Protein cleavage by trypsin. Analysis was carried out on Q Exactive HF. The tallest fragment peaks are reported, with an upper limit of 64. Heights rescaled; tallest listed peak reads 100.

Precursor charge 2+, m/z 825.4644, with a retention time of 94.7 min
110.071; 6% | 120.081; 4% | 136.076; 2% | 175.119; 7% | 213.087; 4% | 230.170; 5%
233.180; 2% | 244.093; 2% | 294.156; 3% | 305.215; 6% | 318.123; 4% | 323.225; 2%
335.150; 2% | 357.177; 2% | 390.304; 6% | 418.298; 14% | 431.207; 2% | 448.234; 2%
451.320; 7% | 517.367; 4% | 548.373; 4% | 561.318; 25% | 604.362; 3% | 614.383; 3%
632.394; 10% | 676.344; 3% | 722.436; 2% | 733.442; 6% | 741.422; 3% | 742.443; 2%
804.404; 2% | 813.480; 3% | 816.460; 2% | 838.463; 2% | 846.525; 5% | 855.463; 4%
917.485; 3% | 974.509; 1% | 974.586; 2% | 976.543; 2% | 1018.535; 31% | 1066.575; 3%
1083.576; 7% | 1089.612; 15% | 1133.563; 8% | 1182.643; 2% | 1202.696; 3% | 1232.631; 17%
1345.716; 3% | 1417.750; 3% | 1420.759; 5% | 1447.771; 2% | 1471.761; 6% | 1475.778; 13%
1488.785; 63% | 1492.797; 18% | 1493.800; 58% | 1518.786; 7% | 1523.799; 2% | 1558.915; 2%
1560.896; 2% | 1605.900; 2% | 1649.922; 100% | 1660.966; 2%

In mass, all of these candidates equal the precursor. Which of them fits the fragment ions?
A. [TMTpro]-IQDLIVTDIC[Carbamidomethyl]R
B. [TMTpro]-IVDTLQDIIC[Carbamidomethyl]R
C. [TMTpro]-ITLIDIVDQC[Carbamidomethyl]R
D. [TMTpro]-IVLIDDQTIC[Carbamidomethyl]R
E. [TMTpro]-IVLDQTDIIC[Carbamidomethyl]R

The answer is B. Matches (b and y ions) = 6 for A, 18 for B, 4 for C, 8 for D and 12 for E.

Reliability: secure
Peak identities: 175.12 y1, 305.22 tag ion, 318.12 y2-NH3, 335.15 y2, 357.18 LQD internal, 390.30 a1, 418.30 b1, 431.21 y3-NH3, 448.23 y3, 517.37 b2, 561.32 y4, 614.38 b3-H2O, 632.39 b3, 676.34 y5, 733.44 b4, 804.40 y6, 816.46 parent-H2O²⁺, 846.53 b5, 917.49 y7, 974.59 b6, 1018.54 y8, 1089.61 b7, 1133.56 y9, 1202.70 b8, 1232.63 y10, 1649.92 parent